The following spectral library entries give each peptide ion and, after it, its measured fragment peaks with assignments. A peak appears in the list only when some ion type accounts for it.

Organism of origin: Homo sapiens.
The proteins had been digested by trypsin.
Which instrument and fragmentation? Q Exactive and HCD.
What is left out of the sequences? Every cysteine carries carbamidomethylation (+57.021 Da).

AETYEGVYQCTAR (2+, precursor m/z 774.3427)
136.076: 23 (imm(Y)); 173.092: 20 (a2); 175.119: 10 (y1); 201.087: 39 (b2); 237.123: 38 (int TY-CO); 246.156: 5 (y2); 247.107: 3 (int TY-H2O); 265.118: 22 (int TY)
284.124: 30 (b3-H2O); 286.140: 3 (int EGV); 292.129: 4 (int YQ); 293.113: 13 (int YE); 302.134: 28 (b3); 347.203: 7 (y3); 350.134: 8 (int YEG); 376.149: 7 (int ETY-H2O)
394.161: 7 (int ETY); 437.204: 3 (a4); 447.188: 7 (b4-H2O); 465.198: 3 (b4); 490.210: 4 (y4-NH3); 507.235: 17 (y4); 618.268: 4 (y5-NH3); 633.253: 3 (b6-H2O)
635.293: 24 (y5); 781.330: 4 (y6-NH3); 798.356: 80 (y6); 897.425: 17 (y7); 937.423: 3 (y8-NH3); 954.446: 100 (y8); 1065.479: 8 (y9-H2O); 1083.488: 58 (y9)
1246.552: 22 (y10); 1347.600: 14 (y11)
Match confidence: 0.99